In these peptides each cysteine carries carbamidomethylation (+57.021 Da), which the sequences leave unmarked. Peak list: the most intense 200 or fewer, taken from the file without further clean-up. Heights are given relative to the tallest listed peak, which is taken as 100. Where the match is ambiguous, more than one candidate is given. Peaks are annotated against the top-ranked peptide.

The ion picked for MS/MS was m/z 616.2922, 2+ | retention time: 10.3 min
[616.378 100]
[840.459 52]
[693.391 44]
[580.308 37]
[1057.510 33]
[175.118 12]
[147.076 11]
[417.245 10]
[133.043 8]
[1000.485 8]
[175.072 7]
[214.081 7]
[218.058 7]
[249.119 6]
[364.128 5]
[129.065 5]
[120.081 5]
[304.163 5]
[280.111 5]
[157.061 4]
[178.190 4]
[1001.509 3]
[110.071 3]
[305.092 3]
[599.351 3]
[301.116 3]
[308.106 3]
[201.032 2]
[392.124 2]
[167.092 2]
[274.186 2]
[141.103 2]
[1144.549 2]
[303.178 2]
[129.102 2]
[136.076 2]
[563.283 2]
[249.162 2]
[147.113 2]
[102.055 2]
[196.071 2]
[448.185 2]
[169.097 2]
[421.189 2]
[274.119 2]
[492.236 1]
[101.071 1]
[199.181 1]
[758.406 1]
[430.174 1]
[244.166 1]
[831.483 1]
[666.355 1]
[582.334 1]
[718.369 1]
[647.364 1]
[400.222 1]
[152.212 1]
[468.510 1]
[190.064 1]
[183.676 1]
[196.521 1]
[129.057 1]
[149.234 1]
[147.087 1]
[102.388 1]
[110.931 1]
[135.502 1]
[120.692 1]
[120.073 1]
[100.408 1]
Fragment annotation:
175.12	y1+
304.16	y2+
417.25	y3+
580.31	y4+
693.39	y5+
840.46	y6+
1000.49	y7+
1057.51	y8+
1144.55	y9+
175.07	b2+
392.12	b4+
400.22	y3-NH3+
563.28	y4-NH3+
492.24	y7-NH3++
157.06	b2-H2O+
214.08	b3-H2O+
147.08	a2+
364.13	a4+
190.06	internal GC-CO
218.06	internal GC
280.11	internal CF-CO
305.09	internal SGC
308.11	internal CF
421.19	internal CFL
102.06	imm(E)
120.08	imm(F)
133.04	imm(C(cam))
136.08	imm(Y)
Candidate peptides: {"SSGCFLYLER": 0.99}
PTMs: only the fixed ones | Calculated mass: 1230.5703 Da | Precursor mass error: -0.4 ppm | Explained intensity: 62% | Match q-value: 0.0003 | Order not shown by the fragments: none

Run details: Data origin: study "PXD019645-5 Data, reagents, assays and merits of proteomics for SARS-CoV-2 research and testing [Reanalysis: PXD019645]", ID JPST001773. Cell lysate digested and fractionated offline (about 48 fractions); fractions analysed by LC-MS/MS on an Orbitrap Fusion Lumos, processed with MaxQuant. The peptides come from proteins digested with trypsin. The data come from Orbitrap Fusion Lumos.